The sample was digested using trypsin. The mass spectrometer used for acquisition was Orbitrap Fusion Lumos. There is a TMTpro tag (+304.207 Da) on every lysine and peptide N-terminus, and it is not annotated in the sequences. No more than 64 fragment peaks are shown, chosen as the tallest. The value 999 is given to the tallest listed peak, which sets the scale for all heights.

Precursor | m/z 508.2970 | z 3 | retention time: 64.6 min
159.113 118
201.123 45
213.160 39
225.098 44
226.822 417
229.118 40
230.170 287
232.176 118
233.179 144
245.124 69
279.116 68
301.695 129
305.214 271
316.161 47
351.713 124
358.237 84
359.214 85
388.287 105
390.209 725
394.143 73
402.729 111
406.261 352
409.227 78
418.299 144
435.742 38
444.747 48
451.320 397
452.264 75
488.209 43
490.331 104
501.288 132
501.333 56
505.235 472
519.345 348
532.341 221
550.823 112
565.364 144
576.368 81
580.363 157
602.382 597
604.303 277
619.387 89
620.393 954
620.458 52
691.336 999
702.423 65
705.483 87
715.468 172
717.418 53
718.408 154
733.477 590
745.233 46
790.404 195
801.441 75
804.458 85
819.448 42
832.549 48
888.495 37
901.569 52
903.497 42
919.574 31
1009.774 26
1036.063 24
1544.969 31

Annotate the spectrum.
691.336: y7
620.393: b3
390.209: y4
602.382: b3-H2O
733.477: b4
505.235: y5
406.261: b1
519.345: b2
604.303: y6
305.214: cleaved tag
790.404: y8
715.468: b4-H2O
705.483: a4
245.124: y2-NH3
501.333: b2-H2O
901.569: b6-H2O
832.549: b5
316.161: y3-NH3
488.209: y5-NH3
213.160: int. LV
919.574: b6

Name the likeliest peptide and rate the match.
{"TITLVSVDGASR": "confident"}

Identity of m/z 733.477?
m/z 733.477 is due to b4, that is, the first 4 residues (TITL), charge 1+.